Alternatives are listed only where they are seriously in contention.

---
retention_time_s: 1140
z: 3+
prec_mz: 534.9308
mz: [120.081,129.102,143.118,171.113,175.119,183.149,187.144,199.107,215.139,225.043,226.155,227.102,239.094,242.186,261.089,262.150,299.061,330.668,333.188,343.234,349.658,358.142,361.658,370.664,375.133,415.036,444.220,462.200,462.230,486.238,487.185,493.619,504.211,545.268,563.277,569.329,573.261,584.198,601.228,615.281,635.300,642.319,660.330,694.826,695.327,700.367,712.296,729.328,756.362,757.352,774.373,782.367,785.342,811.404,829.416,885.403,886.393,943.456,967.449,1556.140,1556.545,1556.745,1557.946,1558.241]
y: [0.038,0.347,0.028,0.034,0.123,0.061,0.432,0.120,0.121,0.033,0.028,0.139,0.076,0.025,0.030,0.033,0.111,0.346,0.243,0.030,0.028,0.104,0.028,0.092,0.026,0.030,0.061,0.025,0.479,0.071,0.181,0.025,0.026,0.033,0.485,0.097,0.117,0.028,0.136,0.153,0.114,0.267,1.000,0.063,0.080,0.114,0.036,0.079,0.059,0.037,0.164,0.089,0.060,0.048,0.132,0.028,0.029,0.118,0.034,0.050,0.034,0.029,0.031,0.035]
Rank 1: TLKPEMENPTEASR
Confidence: very strong
Formula: C66H111N19O25S; Monoisotopic mass: 1601.7719 Da; Precursor error: -0.8 ppm; Bond coverage: 11 of 13; Precursor neutral mass: 1601.771 Da
Explained peaks: 171.11: internal-PT-CO, 175.12: y1, 187.14: a2, 199.11: internal-PT, 215.14: b2, 226.16: internal-KP, 227.10: internal-PE, 242.19: internal-LK, 261.09: internal-EM, 262.15: y2, 330.67: y6^2, 333.19: y3, 343.23: b3, 358.14: internal-PEM, 375.13: internal-MEN, 444.22: y4-H2O, 462.23: y4, 486.24: internal-KPEM, 487.19: internal-PEME, 545.27: y5-H2O, 563.28: y5, 569.33: b5, 601.23: internal-PEMEN, 642.32: y6-H2O, 660.33: y6, 694.83: y12^2, 695.33: y12^2+i, 700.37: b6, 756.36: y7-H2O, 757.35: y7-NH3, 774.37: y7, 811.40: b7-H2O, 829.42: b7, 885.40: y8-H2O, 886.39: y8-NH3, 943.46: b8

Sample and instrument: The sample derives from Spironucleus salmonicida. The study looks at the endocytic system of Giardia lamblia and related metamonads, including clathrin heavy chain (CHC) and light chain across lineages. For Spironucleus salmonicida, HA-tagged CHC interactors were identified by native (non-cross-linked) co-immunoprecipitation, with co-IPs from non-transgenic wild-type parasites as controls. Conditions of this sample: extract: native anti-HA co-immunoprecipitation eluate. Digest: trypsin. The mass spectrometer was Orbitrap Fusion Lumos.